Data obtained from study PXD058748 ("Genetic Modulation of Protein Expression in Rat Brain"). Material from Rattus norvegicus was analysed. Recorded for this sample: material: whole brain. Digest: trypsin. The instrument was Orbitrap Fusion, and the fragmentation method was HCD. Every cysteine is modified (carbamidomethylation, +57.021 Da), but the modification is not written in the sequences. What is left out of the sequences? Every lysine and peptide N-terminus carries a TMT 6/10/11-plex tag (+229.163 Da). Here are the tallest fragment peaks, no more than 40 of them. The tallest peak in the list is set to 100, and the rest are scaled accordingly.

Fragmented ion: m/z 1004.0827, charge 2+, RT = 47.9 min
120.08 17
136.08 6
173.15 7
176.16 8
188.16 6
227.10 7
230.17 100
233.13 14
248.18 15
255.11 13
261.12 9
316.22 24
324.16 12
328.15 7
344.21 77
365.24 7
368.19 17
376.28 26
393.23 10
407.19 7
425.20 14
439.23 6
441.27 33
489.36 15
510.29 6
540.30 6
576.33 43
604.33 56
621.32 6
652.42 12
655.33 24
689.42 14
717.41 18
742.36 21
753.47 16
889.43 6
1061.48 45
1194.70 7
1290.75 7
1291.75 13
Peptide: NPYLPPETITYLK
Certainty: confident
Molecular formula: C90[13C]8H153N17[15N]2O25 | Calculated mass: 2006.1494 Da | Mass error: +0.7 ppm | Matched intensity: 67% | Backbone bonds with an ion: 8 of 12 | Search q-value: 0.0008 | Organism: Rattus norvegicus | Order not shown by the fragments: P5-I9
Fragment assignments: 136.08 (imm Y), 227.10 (int PE), 230.17 (intact tag), 233.13 (int PY-CO), 261.12 (int PY), 316.22 (a1), 324.16 (int PPE), 328.15 (int PET), 344.21 (b1), 376.28 (y1), 425.20 (int PPET), 441.27 (b2), 489.36 (y2), 576.33 (a3), 604.33 (b3), 652.42 (y3), 689.42 (a4), 717.41 (b4), 753.47 (y4), 1290.75 (y9)